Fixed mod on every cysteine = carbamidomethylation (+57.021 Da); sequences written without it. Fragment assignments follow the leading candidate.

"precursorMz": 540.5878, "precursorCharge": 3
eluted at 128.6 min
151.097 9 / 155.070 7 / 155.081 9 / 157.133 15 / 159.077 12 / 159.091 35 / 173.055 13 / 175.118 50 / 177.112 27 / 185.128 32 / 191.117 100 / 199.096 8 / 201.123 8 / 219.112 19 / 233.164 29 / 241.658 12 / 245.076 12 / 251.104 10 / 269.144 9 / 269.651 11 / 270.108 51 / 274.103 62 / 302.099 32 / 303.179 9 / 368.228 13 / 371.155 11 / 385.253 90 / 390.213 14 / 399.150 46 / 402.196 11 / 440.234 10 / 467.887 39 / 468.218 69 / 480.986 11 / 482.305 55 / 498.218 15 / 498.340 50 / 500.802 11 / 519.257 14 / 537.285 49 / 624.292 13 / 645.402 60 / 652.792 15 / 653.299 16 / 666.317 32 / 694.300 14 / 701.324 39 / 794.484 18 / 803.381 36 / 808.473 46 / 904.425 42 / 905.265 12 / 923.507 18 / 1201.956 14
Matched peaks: y_3 = 390.213; y_4 = 519.257; y_5 = 666.317; y_6 = 803.381; y_6++ = 402.196; y_7 = 904.425; y_10++ = 624.292; y_11++ = 652.792; y_12++ = 701.324; y_12+++ = 467.887; b_2 = 219.112; a_2 = 191.117; PGD internal = 270.108; GDE internal = 302.099; PGDE internal = 399.150; PGDEV internal = 498.218; imm(W) = 159.091; y_11++ M+1 = 653.299
Leading candidate: FAPGDEVTHFEGWK
Chance of being right: 0.99
Calculated mass: 1618.7416 Da; Precursor error: -0.0 ppm; Matched intensity: 39%; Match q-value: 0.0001; Measured neutral mass: 1618.742 Da; Order not shown by the fragments: F1-A2, D5-V7, G12-K14

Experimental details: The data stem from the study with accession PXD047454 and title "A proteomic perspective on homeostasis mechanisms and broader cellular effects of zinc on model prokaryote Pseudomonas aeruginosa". Sample source (organism): Pseudomonas aeruginosa PAO1. Conditions of this sample: material: cells; medium: M9 minimal medium; time: 16 h (mid-log phase). Digest: trypsin. Mass spectrometer: Q Exactive.